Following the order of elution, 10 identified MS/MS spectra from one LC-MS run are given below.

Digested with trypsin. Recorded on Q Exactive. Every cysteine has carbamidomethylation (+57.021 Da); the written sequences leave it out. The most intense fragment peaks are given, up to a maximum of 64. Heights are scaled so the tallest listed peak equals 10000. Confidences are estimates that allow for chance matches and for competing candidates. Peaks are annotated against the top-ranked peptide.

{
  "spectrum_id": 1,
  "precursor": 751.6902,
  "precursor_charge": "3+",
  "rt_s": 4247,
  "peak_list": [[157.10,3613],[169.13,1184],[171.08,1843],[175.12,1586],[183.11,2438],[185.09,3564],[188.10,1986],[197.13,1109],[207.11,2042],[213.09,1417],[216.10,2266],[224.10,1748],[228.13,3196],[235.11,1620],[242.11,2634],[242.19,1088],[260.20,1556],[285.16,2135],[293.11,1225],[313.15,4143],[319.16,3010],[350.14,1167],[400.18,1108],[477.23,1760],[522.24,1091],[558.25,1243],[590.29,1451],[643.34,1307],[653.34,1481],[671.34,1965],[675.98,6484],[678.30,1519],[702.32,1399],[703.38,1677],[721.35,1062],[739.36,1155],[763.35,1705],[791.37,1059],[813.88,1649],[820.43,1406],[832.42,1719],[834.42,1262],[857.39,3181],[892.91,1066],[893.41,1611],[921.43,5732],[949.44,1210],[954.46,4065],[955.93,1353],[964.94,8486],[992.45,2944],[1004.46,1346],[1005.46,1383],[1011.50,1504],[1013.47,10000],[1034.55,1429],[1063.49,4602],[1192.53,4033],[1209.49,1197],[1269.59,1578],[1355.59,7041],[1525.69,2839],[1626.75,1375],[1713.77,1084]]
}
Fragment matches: 319.16: y3 | 590.29: y5 | 703.38: y6 | 832.42: y7 | 992.45: y8 | 1063.49: y9 | 1192.53: y10 | 1355.59: y11 | 678.30: y11^2+ | 1525.69: y13 | 763.35: y13^2+ | 1626.75: y14 | 813.88: y14^2+ | 1713.77: y15 | 857.39: y15^2+ | 892.91: y16^2+ | 921.43: y17^2+ | 964.94: y18^2+ | 1013.47: y19^2+ | 675.98: y19^3+ | 228.13: b3 | 955.93: y18-18^2+ | 1004.46: y19-18^2+ | 157.10: internal-PS-28 | 169.13: internal-VP-28 | 185.09: internal-PS | 197.13: internal-VP | 216.10: internal-SGA | 224.10: internal-PSG-18 | 242.11: internal-PSG | 293.11: internal-YE | 313.15: internal-PSGA | 400.18: internal-PSGAS | 477.23: internal-IYEA | 893.41: y16^2+ 13C
Best candidate: GAVPSGASTGIYEACELRDGDK
Estimated probability: 99%

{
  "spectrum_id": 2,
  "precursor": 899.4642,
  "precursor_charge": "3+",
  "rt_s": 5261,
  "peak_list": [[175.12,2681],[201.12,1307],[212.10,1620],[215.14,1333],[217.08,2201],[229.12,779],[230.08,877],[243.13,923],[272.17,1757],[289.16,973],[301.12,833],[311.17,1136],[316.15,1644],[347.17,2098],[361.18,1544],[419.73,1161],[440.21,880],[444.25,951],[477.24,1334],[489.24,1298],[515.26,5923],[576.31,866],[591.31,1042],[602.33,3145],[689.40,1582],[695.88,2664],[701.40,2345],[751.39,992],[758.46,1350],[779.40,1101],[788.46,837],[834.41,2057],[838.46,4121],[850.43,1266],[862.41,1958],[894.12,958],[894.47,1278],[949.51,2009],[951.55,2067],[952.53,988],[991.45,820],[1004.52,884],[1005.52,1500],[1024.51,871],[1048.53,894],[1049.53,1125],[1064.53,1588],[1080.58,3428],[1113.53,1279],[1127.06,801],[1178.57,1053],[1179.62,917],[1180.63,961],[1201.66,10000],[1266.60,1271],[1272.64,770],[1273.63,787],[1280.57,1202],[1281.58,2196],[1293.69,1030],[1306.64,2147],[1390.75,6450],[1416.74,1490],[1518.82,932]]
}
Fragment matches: 175.12: y1 | 361.18: y3 | 489.24: y4 | 602.33: y5 | 701.40: y6 | 838.46: y7 | 419.73: y7^2+ | 951.55: y8 | 1080.58: y9 | 1293.69: y11 | 1390.75: y12 | 695.88: y12^2+ | 1518.82: y13 | 1127.06: y20^2+ | 444.25: b4 | 591.31: b5 | 779.40: b7 | 850.43: b8 | 949.51: b9 | 1064.53: b10 | 1178.57: b11 | 1306.64: b12 | 751.39: y13-17^2+ | 201.12: internal-EV-28 | 212.10: internal-PN | 215.14: internal-EI-28 | 217.08: internal-SE | 229.12: internal-EV | 230.08: internal-DN | 243.13: internal-EI | 311.17: internal-PNV | 316.15: internal-SEV | 440.21: internal-PNVE
Best candidate: KSEVFSTAVDNQPNVEIHVLQGER
Estimated probability: 99%

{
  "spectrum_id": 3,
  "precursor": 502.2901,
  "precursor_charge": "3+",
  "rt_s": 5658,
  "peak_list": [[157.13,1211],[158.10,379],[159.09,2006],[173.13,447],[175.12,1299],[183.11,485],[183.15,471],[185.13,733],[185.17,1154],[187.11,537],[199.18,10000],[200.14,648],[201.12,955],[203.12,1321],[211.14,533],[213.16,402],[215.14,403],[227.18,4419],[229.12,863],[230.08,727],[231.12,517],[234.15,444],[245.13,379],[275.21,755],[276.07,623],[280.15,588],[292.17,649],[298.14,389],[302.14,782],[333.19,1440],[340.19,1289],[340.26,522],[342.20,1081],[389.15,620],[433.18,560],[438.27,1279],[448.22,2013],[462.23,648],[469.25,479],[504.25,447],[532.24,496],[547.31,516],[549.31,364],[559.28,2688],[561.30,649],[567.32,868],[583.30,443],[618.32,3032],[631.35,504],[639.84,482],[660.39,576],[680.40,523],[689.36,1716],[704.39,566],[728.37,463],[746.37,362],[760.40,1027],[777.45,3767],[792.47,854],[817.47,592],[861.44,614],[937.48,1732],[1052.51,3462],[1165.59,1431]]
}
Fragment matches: 275.21: y2 | 438.27: y3 | 567.32: y4 | 680.40: y5 | 777.45: y6 | 937.48: y7 | 469.25: y7^2+ | 1052.51: y8 | 1165.59: y9 | 583.30: y9^2+ | 639.84: y10^2+ | 227.18: b2 | 340.26: b3 | 549.31: y4-18 | 199.18: a2 | 183.15: internal-PL-28 | 201.12: internal-LD-28 | 211.14: internal-PL | 229.12: internal-LD | 276.07: internal-DC | 292.17: internal-YK | 340.19: internal-PLE | 342.20: internal-LLD | 389.15: internal-LDC | 631.35: internal-PLEYK
Best candidate: IILLDCPLEYKK
Estimated probability: 99%

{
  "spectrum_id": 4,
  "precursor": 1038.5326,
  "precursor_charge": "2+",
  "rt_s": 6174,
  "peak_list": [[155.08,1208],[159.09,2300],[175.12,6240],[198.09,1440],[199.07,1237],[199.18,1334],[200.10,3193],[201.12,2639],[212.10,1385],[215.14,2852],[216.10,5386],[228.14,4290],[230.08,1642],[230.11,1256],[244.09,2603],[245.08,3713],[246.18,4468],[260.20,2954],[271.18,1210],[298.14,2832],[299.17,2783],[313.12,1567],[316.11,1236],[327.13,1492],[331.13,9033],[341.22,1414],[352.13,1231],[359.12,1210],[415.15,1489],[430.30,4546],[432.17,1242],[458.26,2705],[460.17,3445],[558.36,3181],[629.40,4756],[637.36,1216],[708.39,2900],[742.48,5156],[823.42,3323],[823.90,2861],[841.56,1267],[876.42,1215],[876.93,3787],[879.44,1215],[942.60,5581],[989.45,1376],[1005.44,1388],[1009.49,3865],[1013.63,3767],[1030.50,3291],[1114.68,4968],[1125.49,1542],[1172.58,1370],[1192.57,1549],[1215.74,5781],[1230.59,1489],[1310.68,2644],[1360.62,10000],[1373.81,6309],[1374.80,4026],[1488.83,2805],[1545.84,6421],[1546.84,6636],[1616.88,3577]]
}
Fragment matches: 246.18: y2 | 430.30: y4 | 558.36: y5 | 629.40: y6 | 742.48: y7 | 841.56: y8 | 942.60: y9 | 1013.63: y10 | 1114.68: y11 | 1215.74: y12 | 1373.81: y14 | 1488.83: y15 | 1545.84: y16 | 1616.88: y17 | 216.10: b2 | 331.13: b3 | 460.17: b4 | 198.09: b2-18 | 199.07: b2-17 | 313.12: b3-18 | 432.17: a4 | 200.10: internal-AQ | 201.12: internal-TV | 230.08: internal-ND | 244.09: internal-AGD | 245.08: internal-DE | 316.11: internal-DEA | 359.12: internal-NDE | 1546.84: y16 13C
Best candidate: TNDEAGDGTTTATVLAQAIVK
Estimated probability: 99%

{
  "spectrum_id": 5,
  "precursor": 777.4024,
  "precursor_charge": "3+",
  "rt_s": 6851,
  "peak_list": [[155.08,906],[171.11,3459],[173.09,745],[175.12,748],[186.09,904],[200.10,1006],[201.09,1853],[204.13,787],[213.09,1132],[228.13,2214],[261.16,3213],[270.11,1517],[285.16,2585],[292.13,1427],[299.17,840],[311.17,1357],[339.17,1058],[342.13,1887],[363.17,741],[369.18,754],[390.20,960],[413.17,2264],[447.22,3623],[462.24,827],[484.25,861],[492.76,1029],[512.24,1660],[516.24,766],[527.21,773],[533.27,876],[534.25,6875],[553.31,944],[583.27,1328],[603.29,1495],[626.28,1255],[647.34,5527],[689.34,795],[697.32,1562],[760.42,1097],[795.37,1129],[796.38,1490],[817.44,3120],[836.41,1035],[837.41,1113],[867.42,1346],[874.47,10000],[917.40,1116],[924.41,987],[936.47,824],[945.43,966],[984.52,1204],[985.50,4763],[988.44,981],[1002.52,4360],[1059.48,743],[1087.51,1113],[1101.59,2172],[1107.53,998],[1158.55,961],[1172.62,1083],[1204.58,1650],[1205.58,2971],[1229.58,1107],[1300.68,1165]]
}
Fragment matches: 204.13: y2 | 261.16: y3 | 390.20: y4 | 447.22: y5 | 534.25: y6 | 647.34: y7 | 760.42: y8 | 817.44: y9 | 874.47: y10 | 1002.52: y11 | 1101.59: y12 | 1172.62: y13 | 1300.68: y15 | 171.11: b2 | 285.16: b3 | 626.28: b6 | 697.32: b7 | 796.38: b8 | 867.42: b9 | 1087.51: b11 | 1158.55: b12 | 1229.58: b13 | 516.24: y6-18 | 984.52: y11-18 | 985.50: y11-17 | 492.76: y11-18^2+ | 173.09: internal-EA-28 | 186.09: internal-QG | 200.10: internal-GAA | 201.09: internal-EA | 213.09: internal-PD | 228.13: internal-IN | 292.13: internal-AYG | 299.17: internal-AVQ | 342.13: internal-PDE | 363.17: internal-AYGA | 413.17: internal-PDEA | 512.24: internal-PDEAV | 583.27: internal-PDEAVA
Best candidate: GINPDEAVAYGAAVQGGILSGEGGK
Estimated probability: 99%

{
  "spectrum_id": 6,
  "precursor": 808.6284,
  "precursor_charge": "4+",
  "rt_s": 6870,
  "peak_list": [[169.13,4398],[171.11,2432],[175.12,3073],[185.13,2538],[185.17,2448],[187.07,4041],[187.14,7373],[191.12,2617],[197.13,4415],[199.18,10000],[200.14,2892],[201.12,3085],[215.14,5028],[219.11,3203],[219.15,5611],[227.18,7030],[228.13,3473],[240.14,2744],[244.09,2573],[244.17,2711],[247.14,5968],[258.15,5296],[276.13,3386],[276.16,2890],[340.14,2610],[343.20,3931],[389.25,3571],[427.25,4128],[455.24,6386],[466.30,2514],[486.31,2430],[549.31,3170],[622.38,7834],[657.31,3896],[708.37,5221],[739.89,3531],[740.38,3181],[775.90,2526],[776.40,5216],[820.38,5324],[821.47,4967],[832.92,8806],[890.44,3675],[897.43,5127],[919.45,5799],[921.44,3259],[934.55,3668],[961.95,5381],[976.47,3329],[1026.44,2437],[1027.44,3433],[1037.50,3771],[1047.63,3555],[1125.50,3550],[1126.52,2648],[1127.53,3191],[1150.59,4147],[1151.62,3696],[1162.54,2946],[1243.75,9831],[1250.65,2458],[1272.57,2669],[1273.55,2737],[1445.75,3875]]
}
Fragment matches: 276.16: y2 | 389.25: y3 | 739.89: y13^2+ | 832.92: y15^2+ | 897.43: y16^2+ | 961.95: y17^2+ | 657.31: b5 | 820.38: b6 | 919.45: b7 | 976.47: b8 | 1162.54: b10 | 258.15: y2-18 | 549.31: y10-18^2+ | 1026.44: y18-18^2+ | 244.09: internal-GEG
Best candidate: SFVHWYVGEGM(ox)EEGEFSEAREDLAALEK
Estimated probability: 90%

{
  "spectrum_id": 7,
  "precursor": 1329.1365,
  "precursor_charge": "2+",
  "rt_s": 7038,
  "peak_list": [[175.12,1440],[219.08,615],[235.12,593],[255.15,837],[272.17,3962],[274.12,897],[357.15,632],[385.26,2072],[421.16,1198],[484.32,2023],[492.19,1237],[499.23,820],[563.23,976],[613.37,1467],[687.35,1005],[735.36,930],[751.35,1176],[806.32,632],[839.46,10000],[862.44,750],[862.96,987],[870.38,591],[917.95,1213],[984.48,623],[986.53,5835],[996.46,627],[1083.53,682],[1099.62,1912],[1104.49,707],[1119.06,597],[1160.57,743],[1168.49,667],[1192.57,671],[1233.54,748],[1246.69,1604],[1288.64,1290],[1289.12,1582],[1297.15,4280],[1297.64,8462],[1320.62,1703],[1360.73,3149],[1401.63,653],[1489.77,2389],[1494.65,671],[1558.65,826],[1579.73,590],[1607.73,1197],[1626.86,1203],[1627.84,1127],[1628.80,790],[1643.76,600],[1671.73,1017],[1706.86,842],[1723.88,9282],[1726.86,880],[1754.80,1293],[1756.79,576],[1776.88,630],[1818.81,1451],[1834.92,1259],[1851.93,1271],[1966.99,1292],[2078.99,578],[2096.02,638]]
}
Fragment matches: 175.12: y1 | 272.17: y2 | 385.26: y3 | 484.32: y4 | 613.37: y5 | 839.46: y7 | 986.53: y8 | 1099.62: y9 | 1246.69: y10 | 1360.73: y11 | 1489.77: y12 | 1626.86: y13 | 1723.88: y14 | 862.44: y14^2+ | 1851.93: y15 | 1966.99: y16 | 1083.53: y18^2+ | 1119.06: y19^2+ | 1192.57: y20^2+ | 274.12: b2 | 421.16: b3 | 492.19: b4 | 563.23: b5 | 806.32: b7 | 1168.49: b10 | 1558.65: b13 | 1671.73: b14 | 1818.81: b15 | 255.15: y2-17 | 1706.86: y14-17 | 1834.92: y15-17 | 917.95: y15-17^2+ | 1160.57: y20-64^2+ | 499.23: b5-64 | 870.38: b8-64 | 1104.49: b10-64 | 1233.54: b11-64 | 1494.65: b13-64 | 1607.73: b14-64 | 1754.80: b15-64 | 1320.62: prec-17^2+ | 219.08: internal-M(ox)A | 235.12: internal-PH
Best candidate: SWM(ox)AAQDQPHENFIFPEEVLPR
Estimated probability: 99%

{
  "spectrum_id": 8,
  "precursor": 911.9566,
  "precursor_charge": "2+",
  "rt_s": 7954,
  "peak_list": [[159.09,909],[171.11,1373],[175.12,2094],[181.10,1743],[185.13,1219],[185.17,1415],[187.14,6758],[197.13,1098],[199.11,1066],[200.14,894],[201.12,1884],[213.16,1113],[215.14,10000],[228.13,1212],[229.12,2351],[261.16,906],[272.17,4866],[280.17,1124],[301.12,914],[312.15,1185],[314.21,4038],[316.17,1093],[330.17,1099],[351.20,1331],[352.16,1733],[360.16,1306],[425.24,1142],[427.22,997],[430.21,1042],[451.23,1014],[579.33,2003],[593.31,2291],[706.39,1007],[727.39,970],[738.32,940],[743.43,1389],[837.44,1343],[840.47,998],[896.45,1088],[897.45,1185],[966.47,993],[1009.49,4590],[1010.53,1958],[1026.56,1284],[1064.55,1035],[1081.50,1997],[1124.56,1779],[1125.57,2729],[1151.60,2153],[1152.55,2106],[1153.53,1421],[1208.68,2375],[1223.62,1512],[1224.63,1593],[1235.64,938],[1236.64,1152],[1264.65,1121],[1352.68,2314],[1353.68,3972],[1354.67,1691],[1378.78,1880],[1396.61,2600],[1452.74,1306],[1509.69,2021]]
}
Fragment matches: 351.20: y3 | 593.31: y5 | 706.39: y6 | 966.47: y8 | 1081.50: y9 | 1152.55: y10 | 1396.61: y12 | 1509.69: y13 | 215.14: b2 | 314.21: b3 | 197.13: b2-18 | 187.14: a2
Best candidate: TLVLDEADEMLNQGFK
Estimated probability: 99%

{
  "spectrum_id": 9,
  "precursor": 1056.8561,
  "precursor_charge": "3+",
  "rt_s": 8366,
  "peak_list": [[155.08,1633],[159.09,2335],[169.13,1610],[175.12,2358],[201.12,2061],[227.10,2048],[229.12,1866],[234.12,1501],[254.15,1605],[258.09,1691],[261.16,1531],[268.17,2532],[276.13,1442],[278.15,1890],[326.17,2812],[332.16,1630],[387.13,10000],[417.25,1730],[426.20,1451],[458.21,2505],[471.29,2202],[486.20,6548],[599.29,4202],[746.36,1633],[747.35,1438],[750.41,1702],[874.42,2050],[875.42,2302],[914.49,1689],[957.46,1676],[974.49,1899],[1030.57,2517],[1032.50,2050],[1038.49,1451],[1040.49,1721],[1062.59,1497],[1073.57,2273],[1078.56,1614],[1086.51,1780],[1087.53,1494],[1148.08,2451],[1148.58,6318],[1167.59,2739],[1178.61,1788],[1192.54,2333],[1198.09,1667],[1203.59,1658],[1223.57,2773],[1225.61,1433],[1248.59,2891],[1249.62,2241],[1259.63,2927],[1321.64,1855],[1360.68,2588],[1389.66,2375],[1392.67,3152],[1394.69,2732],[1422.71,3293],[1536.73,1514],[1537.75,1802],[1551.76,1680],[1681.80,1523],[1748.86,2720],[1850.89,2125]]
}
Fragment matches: 278.15: y2 | 957.46: y8 | 1086.51: y9 | 1223.57: y10 | 1551.76: y14 | 1850.89: y17 | 1148.08: y21^2+ | 258.09: b2 | 387.13: b3 | 486.20: b4 | 599.29: b5 | 746.36: b6 | 874.42: b7 | 1389.66: b25^2+ | 1203.59: y22-17^2+ | 1040.49: b9-18 | 458.21: a4 | 326.17: internal-PEV | 332.16: internal-PSF | 1148.58: y21^2+ 13C
Best candidate: CPEVLFQPSFIGLESAGIHETTYNSIMK
Estimated probability: 90%

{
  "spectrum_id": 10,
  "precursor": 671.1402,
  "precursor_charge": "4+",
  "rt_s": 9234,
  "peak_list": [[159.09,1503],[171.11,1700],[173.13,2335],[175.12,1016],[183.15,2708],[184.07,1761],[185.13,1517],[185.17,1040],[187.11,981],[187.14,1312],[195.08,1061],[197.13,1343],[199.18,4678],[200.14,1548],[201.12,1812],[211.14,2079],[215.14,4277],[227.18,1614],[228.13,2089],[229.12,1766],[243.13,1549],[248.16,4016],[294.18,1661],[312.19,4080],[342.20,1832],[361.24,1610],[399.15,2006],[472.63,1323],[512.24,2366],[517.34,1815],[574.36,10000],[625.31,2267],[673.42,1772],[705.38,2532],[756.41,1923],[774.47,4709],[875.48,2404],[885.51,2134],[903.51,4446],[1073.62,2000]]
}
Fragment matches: 248.16: y2 | 361.24: y3 | 517.34: y5 | 574.36: y6 | 673.42: y7 | 774.47: y8 | 903.51: y9 | 1073.62: y11 | 756.41: b7 | 885.51: y9-18 | 399.15: b4-18 | 512.24: b5-18 | 625.31: b6-18 | 171.11: internal-LG | 173.13: internal-VT-28 | 183.15: internal-PL-28 | 187.14: internal-LT-28 | 197.13: internal-LT-18 | 199.18: internal-LL-28 | 201.12: internal-VT | 211.14: internal-PL | 215.14: internal-LT | 227.18: internal-LL | 229.12: internal-DL | 243.13: internal-IE | 294.18: internal-TPL-18 | 312.19: internal-TPL | 342.20: internal-DLL
Best candidate: ETADLLLLDVTPLTLGIETVGGVLTK
Estimated probability: 90%